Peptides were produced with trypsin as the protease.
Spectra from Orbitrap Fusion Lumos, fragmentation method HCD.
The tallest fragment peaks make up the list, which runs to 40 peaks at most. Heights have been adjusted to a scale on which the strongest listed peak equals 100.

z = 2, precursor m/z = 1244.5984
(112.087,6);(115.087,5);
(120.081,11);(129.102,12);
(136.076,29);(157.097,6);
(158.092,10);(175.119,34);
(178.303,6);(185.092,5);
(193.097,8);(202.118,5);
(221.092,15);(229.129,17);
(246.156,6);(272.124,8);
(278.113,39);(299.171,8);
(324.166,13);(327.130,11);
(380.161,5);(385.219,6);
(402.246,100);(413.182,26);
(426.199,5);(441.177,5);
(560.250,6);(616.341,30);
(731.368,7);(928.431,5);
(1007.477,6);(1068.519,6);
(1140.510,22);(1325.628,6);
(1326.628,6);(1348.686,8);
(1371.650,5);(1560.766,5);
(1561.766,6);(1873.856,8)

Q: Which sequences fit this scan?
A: YGGYFPSRPDNVKFEDVDGVAR
Confidence: near certain

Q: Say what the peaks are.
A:
112.087 → imm R-NH3
120.081 → imm F
129.102 → GV-CO internal
136.076 → imm Y
157.097 → GV internal
158.092 → y1-NH3
175.119 → y1
185.092 → PS internal
193.097 → a2
221.092 → b2
229.129 → y2-NH3
246.156 → y2
272.124 → VDG internal
278.113 → b3
327.130 → PDN internal
385.219 → y4-NH3
402.246 → y4
413.182 → a4
426.199 → PDNV internal
441.177 → b4
616.341 → y6
731.368 → y7
928.431 → b8
1007.477 → y9
1140.510 → b10
1348.686 → y12
1560.766 → y14
1561.766 → y14+i

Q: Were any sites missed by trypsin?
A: 1, C-terminal to K13.

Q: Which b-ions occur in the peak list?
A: b2, b3, b4, b8 and b10.

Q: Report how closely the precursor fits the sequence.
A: Compared with the calculated m/z (1244.5982), the error amounts to +0.1 ppm.